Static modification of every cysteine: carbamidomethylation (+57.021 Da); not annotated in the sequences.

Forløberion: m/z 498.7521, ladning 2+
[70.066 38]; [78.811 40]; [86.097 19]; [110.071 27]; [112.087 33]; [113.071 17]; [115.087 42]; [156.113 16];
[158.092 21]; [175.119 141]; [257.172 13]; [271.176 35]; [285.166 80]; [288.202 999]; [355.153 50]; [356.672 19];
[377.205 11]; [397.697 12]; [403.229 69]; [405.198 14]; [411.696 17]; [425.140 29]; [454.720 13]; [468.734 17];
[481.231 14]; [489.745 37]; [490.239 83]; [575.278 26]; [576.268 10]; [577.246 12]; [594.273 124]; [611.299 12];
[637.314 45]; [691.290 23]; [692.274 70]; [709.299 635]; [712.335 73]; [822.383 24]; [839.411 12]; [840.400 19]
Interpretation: AGRHGDDLR - 0.99
Formula: C39H65N17O14
Calculated monoisotopic mass: 995.4897 Da
Error: -0.0 ppm
Explained intensity: 90%
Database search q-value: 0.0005
Cleavage: one end was not made by the enzyme
Peaks accounted for:
y1	175.119
y2	288.202
y3	403.229
y5	575.278
y6	712.335
y6++	356.672
b3	285.166
b6	594.273
b7	709.299
b7++	355.153
b8	822.383
b8++	411.696
y1-NH3	158.092
y2-NH3	271.176
y8-NH3++	454.720
b4-NH3	405.198
b6-H2O	576.268
b6-NH3	577.246
b7-H2O	691.290
b7-NH3	692.274
a3	257.172
p-H2O++	489.745
p-NH3++	490.239
int(HGDD)	425.140
L/I immonium	86.097
H immonium	110.071
R-NH3 immonium	112.087

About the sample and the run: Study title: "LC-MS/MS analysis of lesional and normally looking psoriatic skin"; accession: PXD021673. The specimen is from Homo sapiens. Label-free proteomics of skin biopsies comparing lesional and normally looking (uninvolved) skin of plaque psoriasis patients with skin of healthy volunteers. Each patient gave a paired lesional and uninvolved biopsy; volunteers gave one biopsy each (5 per group). Differentially expressed proteins were examined for metabolic changes and estrogen-responsive proteins. The sample: material: healthy skin; clinical group: healthy volunteer. The peptides come from proteins digested with trypsin. Acquisition details: instrument Q Exactive, fragmentation HCD.